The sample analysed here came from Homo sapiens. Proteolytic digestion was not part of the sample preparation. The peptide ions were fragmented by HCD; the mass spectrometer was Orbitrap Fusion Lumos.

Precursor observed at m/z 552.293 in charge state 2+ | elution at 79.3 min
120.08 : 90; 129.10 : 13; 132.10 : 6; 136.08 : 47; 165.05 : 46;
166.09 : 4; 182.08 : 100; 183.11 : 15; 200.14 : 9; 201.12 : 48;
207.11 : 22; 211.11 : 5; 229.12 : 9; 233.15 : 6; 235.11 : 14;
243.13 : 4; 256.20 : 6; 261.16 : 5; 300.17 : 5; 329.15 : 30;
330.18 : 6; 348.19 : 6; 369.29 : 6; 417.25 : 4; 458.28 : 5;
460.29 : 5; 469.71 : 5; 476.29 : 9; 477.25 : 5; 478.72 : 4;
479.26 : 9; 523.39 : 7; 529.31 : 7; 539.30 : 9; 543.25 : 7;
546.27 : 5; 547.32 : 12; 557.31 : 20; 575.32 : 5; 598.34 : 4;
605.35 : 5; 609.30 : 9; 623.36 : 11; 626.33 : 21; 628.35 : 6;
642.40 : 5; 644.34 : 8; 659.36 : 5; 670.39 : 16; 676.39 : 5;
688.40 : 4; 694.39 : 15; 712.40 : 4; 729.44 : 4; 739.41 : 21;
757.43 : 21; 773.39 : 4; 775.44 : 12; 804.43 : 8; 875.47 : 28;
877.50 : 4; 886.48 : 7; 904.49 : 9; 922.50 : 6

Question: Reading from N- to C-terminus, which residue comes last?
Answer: Tyrosine, Y.

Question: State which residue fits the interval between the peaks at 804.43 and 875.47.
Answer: A residue mass of 71.04, that of alanine (A), matches the observed gap of 71.04.

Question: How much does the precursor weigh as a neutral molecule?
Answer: M = (m/z − 1.00728) × 2 = 1102.571 Da.

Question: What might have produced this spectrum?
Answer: EVAKFLSFY [almost certain, 99%]

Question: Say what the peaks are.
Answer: [(120.08, "imm(F)"), (136.08, "imm(Y)"), (182.08, "y1"), (200.14, "AK internal"), (201.12, "a2"), (207.11, "SF-CO internal"), (211.11, "b2-H2O"), (229.12, "b2"), (235.11, "SF internal"), (261.16, "FL internal"), (329.15, "y2"), (330.18, "FLS-H2O internal"), (348.19, "FLS internal"), (460.29, "AKFL internal"), (476.29, "KFLS internal"), (479.26, "y8-NH3++"), (547.32, "a5"), (557.31, "b5-H2O"), (575.32, "b5"), (670.39, "b6-H2O"), (688.40, "b6"), (757.43, "b7-H2O"), (775.44, "b7"), (804.43, "y6"), (875.47, "y7"), (904.49, "b8-H2O"), (922.50, "b8")]

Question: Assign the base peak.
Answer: The peak at m/z 182.08 is the ion y1, which here means the last residue (Y), charge 1+.